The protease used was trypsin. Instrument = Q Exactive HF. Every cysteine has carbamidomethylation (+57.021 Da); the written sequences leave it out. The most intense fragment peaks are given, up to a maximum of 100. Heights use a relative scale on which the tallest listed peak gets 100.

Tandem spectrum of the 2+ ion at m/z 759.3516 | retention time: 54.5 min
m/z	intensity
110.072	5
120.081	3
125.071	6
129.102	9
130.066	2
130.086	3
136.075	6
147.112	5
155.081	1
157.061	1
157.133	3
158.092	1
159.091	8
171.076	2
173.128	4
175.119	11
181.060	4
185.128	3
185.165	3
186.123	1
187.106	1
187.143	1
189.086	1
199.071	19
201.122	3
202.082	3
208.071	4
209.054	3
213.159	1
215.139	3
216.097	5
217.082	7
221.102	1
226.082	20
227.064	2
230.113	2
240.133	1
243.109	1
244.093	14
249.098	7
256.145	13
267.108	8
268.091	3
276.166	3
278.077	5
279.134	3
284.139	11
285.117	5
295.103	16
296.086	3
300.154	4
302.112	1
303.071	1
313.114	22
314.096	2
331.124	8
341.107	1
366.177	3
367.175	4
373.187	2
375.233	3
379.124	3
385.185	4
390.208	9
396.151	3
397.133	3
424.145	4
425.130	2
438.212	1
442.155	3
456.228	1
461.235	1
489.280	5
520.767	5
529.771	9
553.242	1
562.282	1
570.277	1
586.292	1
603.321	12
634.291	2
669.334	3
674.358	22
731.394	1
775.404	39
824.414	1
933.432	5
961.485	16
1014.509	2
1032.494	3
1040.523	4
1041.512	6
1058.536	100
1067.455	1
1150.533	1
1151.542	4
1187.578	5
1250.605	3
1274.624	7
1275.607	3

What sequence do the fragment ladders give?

Taking the precursor at m/z 759.3516 with its charge of 2+, we get a neutral mass of 1516.689 Da.

The y ladder begins at 19.018 (water plus a proton) and is read from the C-terminus:
y1 175.119: +156.101 = R
y2 276.166: +101.047 = T
y3 390.208: +114.042 = N
y4 489.280: +99.072 = V
y5 603.321: +114.041 = N
y6 674.358: +71.037 = A
y7 775.404: +101.046 = T
y8 961.485: +186.081 = W
y9 1058.536: +97.051 = P
y10 1187.578: +129.042 = E
Gap from the last y ion to MH+: 330.12 = a gap (residues unknown)

Stepping through the b ions from the N-terminus, beginning from a proton (1.007):
b2 244.093: +243.086 = a gap consistent with D + Q, or E + N, or G + W
b3 331.124: +87.031 = S

Reading, N- to C-terminus: (243.086 Da)SEPWTANVNTR (unresolved stretches are given as masses).

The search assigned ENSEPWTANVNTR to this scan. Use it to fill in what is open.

EN weighs 243.086, for the gap of 243.086.
The whole peptide comes to 1516.691 Da, against 1516.689 measured.

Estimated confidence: confident
Explained peaks:
175.119	y1
276.166	y2
390.208	y3
489.280	y4
603.321	y5
674.358	y6
775.404	y7
961.485	y8
1058.536	y9
529.771	y9++
1187.578	y10
244.093	b2
331.124	b3
158.092	y1-NH3
373.187	y3-NH3
586.292	y5-NH3
1040.523	y9-H2O
1041.512	y9-NH3
520.767	y9-H2O++
226.082	b2-H2O
227.064	b2-NH3
313.114	b3-H2O
314.096	b3-NH3
442.155	b4-H2O
216.097	a2
189.086	int. SE-CO
199.071	int. SE-H2O
202.082	int. NS
217.082	int. SE
256.145	int. PW-CO
284.139	int. PW
367.175	int. PWT-H2O
385.185	int. PWT
669.334	int. PWTANV
159.091	imm(W)